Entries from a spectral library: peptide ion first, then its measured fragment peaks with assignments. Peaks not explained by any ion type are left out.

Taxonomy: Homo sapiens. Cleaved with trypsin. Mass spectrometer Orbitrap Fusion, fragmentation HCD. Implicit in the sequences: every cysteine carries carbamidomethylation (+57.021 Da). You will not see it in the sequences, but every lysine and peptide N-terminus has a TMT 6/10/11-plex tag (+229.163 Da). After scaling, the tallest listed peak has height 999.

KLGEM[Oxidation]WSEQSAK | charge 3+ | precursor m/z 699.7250
[
- 159.09=212 "W immonium"
- 230.17=567 "intact tag"
- 294.22=103 "b1++"
- 376.28=381 "y1"
- 443.79=523 "b4++"
- 447.31=337 "y2"
- 517.31=188 "b5++"
- 534.34=582 "y3"
- 587.43=126 "b1"
- 645.38=209 "y4-NH3"
- 662.40=386 "y4"
- 678.39=999 "precursor-CH4SO+++"
- 791.44=240 "y5"
- 878.48=344 "y6"
- 1064.55=116 "y7"
]
Confidence: very strong, 99%

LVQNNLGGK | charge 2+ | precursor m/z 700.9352
[
- 230.17=999 "intact tag"
- 315.26=286 "a1"
- 343.25=474 "b1"
- 376.27=152 "y1"
- 414.33=79 "a2"
- 433.30=106 "y2"
- 442.32=270 "b2"
- 490.32=311 "y3"
- 570.38=154 "b3"
- 603.40=132 "y4"
- 684.42=114 "b4"
- 692.42=136 "precursor-NH3++"
- 717.44=124 "y5"
- 770.48=45 "a5"
- 798.46=174 "b5"
- 814.46=42 "y6-NH3"
- 831.49=154 "y6"
- 883.55=51 "a6"
- 911.55=77 "b6"
- 942.52=93 "y7-NH3"
- 959.55=128 "y7"
- 968.57=42 "b7"
- 1058.62=166 "y8"
]
Confidence: very strong, 99%

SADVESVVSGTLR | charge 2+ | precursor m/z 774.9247
[
- 158.09=128 "y1-NH3"
- 175.12=842 "y1"
- 230.17=999 "intact tag"
- 271.18=165 "y2-NH3"
- 289.21=151 "a1"
- 317.20=275 "b1"
- 360.24=85 "a2"
- 388.24=179 "b2"
- 503.26=862 "b3"
- 533.30=105 "y5"
- 602.33=214 "b4"
- 632.37=122 "y6"
- 731.37=321 "b5"
- 765.92=229 "precursor-H2O++"
- 800.40=274 "b6-H2O"
- 899.46=163 "b7-H2O"
- 917.48=399 "b7"
- 947.52=213 "y9"
- 1016.54=235 "b8"
- 1046.58=732 "y10"
- 1161.61=193 "y11"
- 1232.65=244 "y12"
]
Confidence: very strong, 99%

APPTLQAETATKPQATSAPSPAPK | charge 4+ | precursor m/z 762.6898
[
- 141.10=142 "internal AP-CO"
- 157.10=101 "internal PS-CO"
- 169.10=167 "internal AP"
- 185.09=112 "internal PS"
- 226.12=112 "internal PQ"
- 230.17=476 "intact tag"
- 237.17=156 "y2++"
- 242.15=53 "internal LQ"
- 273.21=61 "a1"
- 297.16=70 "internal PQA"
- 301.21=229 "b1"
- 321.21=141 "y4++"
- 353.18=45 "internal APSP"
- 376.27=147 "y1"
- 413.25=48 "y6++"
- 473.33=999 "y2"
- 544.36=104 "y3"
- 578.35=122 "b4-H2O"
- 596.36=288 "b4"
- 641.42=352 "y4"
- 709.44=196 "b5"
- 728.45=110 "y5"
- 825.50=371 "y6"
- 834.49=198 "b12++"
- 837.50=109 "b6"
- 908.54=51 "b7"
- 1067.59=75 "y9-NH3"
]
Confidence: very strong, 99%